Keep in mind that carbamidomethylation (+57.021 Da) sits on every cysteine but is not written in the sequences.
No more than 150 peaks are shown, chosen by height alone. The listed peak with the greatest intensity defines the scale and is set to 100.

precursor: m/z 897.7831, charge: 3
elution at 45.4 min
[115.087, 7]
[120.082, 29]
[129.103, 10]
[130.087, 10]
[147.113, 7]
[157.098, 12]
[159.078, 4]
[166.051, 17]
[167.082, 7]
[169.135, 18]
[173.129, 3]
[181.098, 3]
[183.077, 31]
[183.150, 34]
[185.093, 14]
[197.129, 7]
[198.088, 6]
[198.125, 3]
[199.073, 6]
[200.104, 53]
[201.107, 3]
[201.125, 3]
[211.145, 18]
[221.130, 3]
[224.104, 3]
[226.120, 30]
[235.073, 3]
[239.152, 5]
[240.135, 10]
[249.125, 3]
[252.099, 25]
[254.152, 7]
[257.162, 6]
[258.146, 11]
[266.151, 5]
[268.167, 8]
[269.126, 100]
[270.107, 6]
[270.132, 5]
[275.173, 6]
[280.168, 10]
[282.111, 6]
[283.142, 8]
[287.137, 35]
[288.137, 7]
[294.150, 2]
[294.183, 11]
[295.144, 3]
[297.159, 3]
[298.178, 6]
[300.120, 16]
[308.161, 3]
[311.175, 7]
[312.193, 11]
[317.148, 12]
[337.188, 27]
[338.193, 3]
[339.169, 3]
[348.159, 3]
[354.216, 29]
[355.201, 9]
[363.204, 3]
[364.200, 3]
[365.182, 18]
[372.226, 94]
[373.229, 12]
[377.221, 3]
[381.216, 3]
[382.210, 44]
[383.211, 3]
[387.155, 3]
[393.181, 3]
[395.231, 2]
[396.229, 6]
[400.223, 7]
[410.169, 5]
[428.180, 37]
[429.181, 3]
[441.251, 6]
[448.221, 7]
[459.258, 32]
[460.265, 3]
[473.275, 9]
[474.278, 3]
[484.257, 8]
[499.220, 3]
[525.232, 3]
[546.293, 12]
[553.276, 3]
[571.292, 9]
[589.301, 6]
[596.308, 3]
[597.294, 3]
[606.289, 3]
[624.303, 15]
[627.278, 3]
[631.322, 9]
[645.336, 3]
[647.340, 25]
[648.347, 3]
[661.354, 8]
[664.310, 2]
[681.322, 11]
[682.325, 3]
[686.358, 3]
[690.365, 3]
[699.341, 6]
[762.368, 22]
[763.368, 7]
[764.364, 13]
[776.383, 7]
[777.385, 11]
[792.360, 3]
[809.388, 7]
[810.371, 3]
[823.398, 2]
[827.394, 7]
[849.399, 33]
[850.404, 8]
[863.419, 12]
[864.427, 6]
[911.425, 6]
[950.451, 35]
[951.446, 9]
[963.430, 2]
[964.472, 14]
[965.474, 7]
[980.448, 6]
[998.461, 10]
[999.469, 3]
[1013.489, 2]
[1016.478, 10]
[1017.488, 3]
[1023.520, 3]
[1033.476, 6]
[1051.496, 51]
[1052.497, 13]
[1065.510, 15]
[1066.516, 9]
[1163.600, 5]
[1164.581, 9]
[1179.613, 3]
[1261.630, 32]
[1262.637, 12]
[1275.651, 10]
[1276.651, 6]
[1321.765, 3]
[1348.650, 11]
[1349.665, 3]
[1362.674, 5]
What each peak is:
* 268.167 = y2-H2O
* 355.201 = y3-H2O
* 964.472 = y19-NH3 2+
* 1164.581 = y23-NH3 2+
Candidates:
1. TSGTLSSLGGLDPDSPITSHLGQPSPK(+42.01) | 45%
2. (+42.01)-TSGTLSSLGGLDPDSPITSHLGQPSPK | 15%
3. DPPPPQPPPPPPQRGTDQSTMPEVK selected as M+1 | 10%
4. other | 30%
Observed mass: 2690.327 Da

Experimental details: Derived from Homo sapiens. Method used for fragmentation: HCD.